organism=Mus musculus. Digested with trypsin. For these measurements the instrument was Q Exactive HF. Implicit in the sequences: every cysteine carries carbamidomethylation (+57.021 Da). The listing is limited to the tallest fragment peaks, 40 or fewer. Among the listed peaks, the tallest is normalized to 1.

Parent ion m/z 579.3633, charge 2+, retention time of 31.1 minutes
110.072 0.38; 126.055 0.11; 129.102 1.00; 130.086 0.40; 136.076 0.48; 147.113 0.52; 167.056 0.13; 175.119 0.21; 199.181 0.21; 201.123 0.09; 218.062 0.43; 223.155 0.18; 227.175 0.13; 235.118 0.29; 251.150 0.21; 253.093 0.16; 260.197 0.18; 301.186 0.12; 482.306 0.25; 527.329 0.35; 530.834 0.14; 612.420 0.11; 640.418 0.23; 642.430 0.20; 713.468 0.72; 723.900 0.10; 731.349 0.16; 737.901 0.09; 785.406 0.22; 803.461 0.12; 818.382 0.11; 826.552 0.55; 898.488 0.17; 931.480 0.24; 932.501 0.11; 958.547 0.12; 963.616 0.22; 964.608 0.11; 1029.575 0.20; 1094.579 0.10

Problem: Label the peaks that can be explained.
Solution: 175.119 -> y1, 642.430 -> y6, 713.468 -> y7, 826.552 -> y8, 963.616 -> y9, 482.306 -> y9²⁺, 530.834 -> y10²⁺, 110.072 -> immonium H

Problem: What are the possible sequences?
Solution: PPHLAALVLAR, high, 99%